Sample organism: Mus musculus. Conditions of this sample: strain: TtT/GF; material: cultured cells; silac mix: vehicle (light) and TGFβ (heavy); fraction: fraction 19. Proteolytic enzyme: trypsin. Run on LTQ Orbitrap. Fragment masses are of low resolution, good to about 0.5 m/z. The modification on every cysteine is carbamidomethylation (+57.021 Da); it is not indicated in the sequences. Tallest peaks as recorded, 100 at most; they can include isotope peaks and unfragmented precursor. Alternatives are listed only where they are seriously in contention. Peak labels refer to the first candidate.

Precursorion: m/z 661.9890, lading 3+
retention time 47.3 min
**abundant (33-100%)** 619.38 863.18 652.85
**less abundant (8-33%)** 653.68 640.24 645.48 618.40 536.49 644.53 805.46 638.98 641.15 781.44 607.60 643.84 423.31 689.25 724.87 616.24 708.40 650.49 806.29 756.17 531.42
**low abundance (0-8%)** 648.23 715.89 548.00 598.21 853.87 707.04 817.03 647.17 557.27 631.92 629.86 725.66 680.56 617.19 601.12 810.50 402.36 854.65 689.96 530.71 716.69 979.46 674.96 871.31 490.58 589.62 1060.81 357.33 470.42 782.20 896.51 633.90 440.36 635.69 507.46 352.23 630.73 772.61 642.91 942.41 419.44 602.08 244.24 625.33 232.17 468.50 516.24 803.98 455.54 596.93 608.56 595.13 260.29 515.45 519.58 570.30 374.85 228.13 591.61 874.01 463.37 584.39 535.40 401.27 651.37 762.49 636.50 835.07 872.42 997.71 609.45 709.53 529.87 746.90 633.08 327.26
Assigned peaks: 260.29 (b2), 352.23 (y3), 423.31 (y4), 536.49 (y5), 607.60 (y6), 608.56 (y6+i), 618.40 (b5-H2O), 619.38 (b5-NH3), 638.98 (b10(2+)), 689.25 (b11(2+)), 708.40 (y7), 709.53 (y7+i), 724.87 (b12(2+)), 756.17 (y13(2+)), 781.44 (b13(2+)), 805.46 (y14(2+)), 863.18 (y15(2+))
Likeliest peptide: CVDVR(+6)PGYCYTALANGR(+6) (0.99)
PTMs: a heavy SILAC label on R5 and a heavy SILAC label on R17; Intensity explained: 39%; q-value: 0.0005; Source protein: Fibrillin-1 (Fbn1, Q61554); Location: 328-344; Taxon: Mus musculus; Order not fixed by the main ion series: C1-V2, R5-Y10, N15-R17